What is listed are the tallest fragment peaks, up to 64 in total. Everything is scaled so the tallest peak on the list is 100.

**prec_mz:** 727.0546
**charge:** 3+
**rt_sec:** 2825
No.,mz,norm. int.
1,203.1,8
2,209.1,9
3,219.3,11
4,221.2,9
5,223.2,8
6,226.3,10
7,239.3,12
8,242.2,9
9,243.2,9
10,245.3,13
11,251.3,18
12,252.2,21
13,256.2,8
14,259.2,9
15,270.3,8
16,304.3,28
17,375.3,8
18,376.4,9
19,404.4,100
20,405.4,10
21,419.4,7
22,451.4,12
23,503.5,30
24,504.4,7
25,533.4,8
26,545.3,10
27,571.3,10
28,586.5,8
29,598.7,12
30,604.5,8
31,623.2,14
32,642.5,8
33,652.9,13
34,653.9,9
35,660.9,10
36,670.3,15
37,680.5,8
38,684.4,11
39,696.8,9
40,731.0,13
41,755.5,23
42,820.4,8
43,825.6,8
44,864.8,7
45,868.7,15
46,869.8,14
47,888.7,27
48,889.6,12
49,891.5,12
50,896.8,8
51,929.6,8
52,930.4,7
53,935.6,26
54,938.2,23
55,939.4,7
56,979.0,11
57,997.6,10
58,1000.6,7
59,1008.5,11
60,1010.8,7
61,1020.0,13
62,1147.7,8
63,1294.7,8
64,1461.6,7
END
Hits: {"(itraq8)-VVTDTDETELARQLER": "99%"}
Theoretical neutral mass: 2178.1435 Da
Share of listed intensity explained: 46%
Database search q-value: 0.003
Protein: Eukaryotic translation initiation factor 2 subunit 1 (Eif2s1, P68101)
Order not fixed by the main ion series: D4-T5, E7-E9, L10-R12, E15-R16
Matched peaks:
  304.3 y(2)
  209.1 y(3)++
  545.3 y(4)
  623.2 y(10)++
  680.5 y(11)++
  888.7 y(15)++
  404.4 b(1)
  503.5 b(2)
  604.5 b(3)
  820.4 b(5)
  935.6 b(6)
  1294.7 b(9)
  684.4 y(5)-NH3
  755.5 y(6)-NH3
  997.6 y(8)-NH3
  586.5 b(3)-H2O
  1147.7 b(8)-H2O
  929.6 b(14)-H2O++
  376.4 a(1)
  731.0 y(12)++ or b(11)-H2O++
  405.4 b(1) isotope
  504.4 b(2) isotope

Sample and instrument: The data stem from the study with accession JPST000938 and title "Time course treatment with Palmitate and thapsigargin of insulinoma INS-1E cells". The biological source of the sample is Rattus rattus. Digestion enzyme: trypsin. Precursors were fragmented using CID; instrument: LTQ Orbitrap Velos. Fragment masses are of low resolution, good to about 0.5 m/z.